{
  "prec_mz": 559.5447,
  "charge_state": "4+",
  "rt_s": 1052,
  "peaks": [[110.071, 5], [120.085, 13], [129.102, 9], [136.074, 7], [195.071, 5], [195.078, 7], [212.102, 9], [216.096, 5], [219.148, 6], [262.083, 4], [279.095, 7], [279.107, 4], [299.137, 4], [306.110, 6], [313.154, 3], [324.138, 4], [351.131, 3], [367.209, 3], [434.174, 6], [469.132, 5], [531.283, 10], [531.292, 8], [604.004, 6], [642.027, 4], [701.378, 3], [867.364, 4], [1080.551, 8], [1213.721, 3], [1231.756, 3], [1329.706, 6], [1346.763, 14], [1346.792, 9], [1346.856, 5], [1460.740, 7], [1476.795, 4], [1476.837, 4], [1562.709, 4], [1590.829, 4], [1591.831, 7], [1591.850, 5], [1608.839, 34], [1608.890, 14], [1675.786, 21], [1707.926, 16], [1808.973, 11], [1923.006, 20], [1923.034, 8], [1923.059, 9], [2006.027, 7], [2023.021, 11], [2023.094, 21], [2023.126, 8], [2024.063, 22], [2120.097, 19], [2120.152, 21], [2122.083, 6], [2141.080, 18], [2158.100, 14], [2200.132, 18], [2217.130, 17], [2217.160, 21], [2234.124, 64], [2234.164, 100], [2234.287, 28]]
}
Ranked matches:
* NPTNTVFDAKRLIGRRFDD (fairly high, 90%)
Mods: none
Elemental formula: C97H155N31O30
Precursor error: -2.6 ppm
Explained intensity: 15%
Backbone bonds with an ion: 6 of 18
Source protein: Heat shock cognate 71 kDa protein (HSPA8, P11142)
Residues: 62-80
Precursor neutral mass: 2234.150 Da
Order not fixed by the main ion series: N1-P2, V6-D8, A9-D18
Fragment annotation:
2024.06  y17
1923.01  y16
1707.93  y14
1346.76  y11
1808.97  y15
212.10  b2
195.08  b2-NH3
1591.83  y13-NH3
701.38  b18(3+)
313.15  b3

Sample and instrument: The sample was sourced from Homo sapiens. Experimental condition: run type: fraction series; strain: IHW09072; material: HLA-homozygous B lymphoblastoid cells; medium: RPMI with 15% fetal bovine serum and sodium pyruvate; extract: HLA-DQ-bound peptides (SPVL3 antibody affinity eluate); fraction: RP-HPLC fraction 22. Which protease was used? None; the peptides were measured undigested. Measurements were performed with TripleTOF 5600 as the instrument.